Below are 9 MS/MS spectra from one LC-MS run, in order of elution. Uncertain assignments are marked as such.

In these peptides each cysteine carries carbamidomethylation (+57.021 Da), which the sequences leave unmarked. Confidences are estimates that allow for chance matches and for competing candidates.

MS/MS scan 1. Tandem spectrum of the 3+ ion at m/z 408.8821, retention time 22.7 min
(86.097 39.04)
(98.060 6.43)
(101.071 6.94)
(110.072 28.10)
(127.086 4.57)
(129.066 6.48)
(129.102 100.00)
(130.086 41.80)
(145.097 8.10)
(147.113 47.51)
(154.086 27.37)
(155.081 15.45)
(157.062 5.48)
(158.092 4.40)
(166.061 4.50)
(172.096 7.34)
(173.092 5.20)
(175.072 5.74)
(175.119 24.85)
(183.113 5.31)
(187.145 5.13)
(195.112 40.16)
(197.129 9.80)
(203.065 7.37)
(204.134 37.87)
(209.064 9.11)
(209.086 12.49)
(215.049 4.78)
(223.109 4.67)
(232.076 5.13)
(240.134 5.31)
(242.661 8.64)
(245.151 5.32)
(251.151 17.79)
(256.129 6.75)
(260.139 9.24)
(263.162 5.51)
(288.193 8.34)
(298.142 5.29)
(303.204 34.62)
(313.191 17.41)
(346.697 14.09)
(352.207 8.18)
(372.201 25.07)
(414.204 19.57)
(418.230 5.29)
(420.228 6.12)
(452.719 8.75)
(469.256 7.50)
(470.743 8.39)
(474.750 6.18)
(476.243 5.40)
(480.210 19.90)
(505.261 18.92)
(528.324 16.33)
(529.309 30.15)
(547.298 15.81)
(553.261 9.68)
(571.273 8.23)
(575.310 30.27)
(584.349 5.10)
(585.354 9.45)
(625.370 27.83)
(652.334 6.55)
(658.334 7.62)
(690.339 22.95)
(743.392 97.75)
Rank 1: no confident match

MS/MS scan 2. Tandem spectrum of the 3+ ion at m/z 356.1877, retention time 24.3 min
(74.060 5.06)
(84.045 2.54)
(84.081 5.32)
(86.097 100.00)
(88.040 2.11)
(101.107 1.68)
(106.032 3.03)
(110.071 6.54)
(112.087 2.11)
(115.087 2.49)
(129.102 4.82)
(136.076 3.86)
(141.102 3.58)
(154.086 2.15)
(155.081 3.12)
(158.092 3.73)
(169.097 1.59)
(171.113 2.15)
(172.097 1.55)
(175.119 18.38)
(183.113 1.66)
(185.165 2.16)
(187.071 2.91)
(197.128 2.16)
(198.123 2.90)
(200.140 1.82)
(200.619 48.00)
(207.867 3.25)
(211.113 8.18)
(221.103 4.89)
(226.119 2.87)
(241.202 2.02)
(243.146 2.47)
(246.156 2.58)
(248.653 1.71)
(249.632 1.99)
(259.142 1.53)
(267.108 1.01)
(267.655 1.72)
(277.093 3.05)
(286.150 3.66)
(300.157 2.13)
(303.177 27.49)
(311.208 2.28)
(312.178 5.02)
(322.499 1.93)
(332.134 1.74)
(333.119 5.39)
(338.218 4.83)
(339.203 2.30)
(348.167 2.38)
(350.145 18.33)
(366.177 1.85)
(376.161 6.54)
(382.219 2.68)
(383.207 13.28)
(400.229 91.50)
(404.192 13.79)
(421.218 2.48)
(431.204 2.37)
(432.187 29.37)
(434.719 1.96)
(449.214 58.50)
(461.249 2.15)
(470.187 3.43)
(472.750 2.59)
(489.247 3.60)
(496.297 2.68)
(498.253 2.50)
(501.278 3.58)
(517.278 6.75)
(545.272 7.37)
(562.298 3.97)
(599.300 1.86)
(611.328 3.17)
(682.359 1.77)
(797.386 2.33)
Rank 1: unknown

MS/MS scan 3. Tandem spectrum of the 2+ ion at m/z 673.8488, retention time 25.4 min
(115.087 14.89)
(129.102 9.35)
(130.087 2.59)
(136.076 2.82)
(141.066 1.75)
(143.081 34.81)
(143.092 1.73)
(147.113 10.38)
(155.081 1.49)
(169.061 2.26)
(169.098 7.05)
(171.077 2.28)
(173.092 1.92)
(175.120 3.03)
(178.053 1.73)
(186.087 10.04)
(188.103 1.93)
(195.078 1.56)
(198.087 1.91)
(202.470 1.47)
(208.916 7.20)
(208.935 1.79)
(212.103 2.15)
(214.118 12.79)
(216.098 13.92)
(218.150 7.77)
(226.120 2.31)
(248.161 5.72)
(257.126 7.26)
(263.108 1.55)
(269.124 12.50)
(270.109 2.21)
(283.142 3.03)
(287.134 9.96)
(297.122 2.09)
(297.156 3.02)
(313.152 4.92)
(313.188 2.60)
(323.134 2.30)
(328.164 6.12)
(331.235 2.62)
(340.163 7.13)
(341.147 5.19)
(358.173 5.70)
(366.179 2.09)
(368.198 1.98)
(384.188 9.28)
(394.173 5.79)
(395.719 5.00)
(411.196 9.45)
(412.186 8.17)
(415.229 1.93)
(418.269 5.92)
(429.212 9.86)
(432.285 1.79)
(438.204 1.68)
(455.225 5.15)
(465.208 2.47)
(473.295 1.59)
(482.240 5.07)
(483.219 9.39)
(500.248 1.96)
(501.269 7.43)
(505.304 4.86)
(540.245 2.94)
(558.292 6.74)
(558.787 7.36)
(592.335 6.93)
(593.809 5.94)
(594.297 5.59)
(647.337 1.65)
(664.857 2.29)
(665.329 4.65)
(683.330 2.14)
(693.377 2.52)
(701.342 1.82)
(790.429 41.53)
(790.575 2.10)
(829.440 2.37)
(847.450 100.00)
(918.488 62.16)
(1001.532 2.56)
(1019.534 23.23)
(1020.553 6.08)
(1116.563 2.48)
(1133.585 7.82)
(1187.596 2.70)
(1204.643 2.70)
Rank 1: no confident match

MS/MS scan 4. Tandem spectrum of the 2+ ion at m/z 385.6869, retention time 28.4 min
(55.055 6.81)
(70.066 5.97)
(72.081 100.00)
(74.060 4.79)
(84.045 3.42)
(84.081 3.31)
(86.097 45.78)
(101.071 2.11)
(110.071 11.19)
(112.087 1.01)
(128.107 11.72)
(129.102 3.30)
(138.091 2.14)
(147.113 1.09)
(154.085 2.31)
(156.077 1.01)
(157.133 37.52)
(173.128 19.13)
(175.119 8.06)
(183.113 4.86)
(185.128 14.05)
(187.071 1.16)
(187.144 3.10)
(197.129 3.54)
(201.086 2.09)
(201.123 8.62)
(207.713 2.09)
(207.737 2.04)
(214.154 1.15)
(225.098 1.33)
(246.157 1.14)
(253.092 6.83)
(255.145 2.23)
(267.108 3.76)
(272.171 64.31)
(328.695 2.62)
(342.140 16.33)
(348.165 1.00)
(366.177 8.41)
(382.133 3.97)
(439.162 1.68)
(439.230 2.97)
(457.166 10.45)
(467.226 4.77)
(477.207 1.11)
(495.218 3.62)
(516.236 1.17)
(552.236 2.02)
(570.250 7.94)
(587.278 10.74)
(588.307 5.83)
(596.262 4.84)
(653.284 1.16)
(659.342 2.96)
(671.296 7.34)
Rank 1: VTIDHEG, probability 95%
Modifications: none
Species: Amycolatopsis mediterranei
Fragment assignments:
immonium V: 72.081
immonium L/I: 86.097
a2: 173.128
y3: 342.140
immonium H: 110.071
y4: 457.166
b2: 201.123
internal-IDH: 366.177
y5: 570.250
y6: 671.296
internal-DH: 253.092
b2-H2O: 183.113
immonium T: 74.060
internal-TIDH: 467.226
internal-DHE: 382.133
internal-HE: 267.108
internal-IDHE: 495.218
immonium E-H2O: 84.045
y5-H2O: 552.236
internal-DH-CO: 225.098
y6-H2O: 653.284
y2-H2O: 187.071

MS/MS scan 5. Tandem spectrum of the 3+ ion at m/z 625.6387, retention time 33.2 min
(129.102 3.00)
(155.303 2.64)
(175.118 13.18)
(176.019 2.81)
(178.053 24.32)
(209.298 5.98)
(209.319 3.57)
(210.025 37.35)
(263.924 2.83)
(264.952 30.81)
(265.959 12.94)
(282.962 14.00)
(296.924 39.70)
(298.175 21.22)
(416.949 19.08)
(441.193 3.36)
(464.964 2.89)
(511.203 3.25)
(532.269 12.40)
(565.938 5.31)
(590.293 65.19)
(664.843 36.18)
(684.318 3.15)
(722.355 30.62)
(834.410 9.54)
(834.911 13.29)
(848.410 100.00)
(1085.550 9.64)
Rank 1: none found

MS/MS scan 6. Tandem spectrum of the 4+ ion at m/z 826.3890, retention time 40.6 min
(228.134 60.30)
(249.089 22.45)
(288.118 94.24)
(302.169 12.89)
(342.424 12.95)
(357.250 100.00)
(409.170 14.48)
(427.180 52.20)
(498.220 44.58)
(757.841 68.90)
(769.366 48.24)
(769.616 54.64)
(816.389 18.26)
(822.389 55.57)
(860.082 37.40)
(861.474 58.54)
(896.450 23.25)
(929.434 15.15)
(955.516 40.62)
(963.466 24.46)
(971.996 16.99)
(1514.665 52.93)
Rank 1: no confident match

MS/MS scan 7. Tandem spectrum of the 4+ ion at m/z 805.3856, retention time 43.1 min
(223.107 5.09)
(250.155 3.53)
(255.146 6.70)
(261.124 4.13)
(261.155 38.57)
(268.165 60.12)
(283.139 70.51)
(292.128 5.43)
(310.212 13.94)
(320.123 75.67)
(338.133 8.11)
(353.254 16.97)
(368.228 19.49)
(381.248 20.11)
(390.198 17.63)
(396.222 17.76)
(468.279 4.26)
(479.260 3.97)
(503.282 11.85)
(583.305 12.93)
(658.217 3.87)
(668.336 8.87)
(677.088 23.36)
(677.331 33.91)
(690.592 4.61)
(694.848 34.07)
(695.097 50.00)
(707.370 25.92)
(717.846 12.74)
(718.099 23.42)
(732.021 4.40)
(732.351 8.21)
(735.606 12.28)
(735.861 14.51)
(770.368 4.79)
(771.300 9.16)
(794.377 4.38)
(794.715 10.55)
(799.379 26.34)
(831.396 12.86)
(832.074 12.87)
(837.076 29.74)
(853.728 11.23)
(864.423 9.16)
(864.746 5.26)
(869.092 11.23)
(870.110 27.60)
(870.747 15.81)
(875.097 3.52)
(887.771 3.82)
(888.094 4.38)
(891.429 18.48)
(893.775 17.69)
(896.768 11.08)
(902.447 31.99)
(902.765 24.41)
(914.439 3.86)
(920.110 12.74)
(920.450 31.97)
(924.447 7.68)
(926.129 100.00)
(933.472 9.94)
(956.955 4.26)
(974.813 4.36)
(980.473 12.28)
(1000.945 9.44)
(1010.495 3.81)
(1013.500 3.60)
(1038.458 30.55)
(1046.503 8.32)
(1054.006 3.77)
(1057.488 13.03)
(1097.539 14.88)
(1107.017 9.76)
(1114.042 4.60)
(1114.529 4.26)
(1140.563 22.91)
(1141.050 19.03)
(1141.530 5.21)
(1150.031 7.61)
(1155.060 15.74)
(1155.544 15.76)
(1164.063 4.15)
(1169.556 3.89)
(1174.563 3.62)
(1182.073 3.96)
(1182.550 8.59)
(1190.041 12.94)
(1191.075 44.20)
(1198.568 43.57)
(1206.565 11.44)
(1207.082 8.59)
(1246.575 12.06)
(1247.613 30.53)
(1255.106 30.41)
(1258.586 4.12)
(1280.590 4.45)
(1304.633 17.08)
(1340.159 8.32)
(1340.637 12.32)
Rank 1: not identified

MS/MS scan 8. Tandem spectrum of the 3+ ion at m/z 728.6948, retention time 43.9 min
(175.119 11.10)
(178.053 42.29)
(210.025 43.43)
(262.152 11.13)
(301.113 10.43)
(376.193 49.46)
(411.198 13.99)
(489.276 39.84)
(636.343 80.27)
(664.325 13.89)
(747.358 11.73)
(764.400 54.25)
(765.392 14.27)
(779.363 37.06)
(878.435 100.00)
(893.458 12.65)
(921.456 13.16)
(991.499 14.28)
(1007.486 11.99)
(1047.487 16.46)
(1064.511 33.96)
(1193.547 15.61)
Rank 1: unknown

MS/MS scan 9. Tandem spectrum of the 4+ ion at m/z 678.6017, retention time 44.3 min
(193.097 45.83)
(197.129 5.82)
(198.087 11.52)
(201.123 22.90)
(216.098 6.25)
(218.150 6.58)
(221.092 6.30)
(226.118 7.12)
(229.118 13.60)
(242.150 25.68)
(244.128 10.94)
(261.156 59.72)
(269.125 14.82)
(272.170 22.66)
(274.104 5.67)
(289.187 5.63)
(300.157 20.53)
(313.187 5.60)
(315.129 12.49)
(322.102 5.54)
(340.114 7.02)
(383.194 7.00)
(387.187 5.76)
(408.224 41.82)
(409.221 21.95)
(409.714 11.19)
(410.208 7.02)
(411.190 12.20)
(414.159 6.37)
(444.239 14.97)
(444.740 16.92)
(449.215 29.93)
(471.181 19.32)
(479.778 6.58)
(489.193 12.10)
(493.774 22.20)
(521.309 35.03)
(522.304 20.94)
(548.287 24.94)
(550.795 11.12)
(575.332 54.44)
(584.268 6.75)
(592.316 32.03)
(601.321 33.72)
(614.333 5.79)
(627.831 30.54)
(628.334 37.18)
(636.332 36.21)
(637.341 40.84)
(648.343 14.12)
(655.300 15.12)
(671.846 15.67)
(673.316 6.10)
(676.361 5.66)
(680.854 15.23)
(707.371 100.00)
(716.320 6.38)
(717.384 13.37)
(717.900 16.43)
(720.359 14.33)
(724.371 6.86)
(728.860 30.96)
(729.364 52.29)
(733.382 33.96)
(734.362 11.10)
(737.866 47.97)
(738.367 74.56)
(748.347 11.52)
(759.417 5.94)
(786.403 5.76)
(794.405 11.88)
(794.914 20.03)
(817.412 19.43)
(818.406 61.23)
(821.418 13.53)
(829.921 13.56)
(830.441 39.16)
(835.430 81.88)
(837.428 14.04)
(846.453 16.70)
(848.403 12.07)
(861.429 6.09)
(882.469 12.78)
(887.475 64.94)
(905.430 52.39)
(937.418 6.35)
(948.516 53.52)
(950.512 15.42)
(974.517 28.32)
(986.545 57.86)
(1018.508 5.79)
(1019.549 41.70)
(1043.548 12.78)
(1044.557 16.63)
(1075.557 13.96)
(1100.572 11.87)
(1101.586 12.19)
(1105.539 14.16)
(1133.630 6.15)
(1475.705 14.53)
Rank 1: no reliable match

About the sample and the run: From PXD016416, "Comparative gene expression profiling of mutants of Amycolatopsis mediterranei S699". The sample originates from Amycolatopsis mediterranei S699. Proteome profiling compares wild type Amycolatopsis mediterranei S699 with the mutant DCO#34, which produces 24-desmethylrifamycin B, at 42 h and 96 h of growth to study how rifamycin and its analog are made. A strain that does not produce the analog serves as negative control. Cells lysed in SDS/DTT buffer with heat-freeze cycles and bead beating, acetone/TCA precipitation, trypsin digestion (in-solution or in-gel), nanoLC C18 reversed-phase with data-dependent MS/MS on an Orbitrap. The sample: material: cells. Protease used: trypsin. The data come from Q Exactive.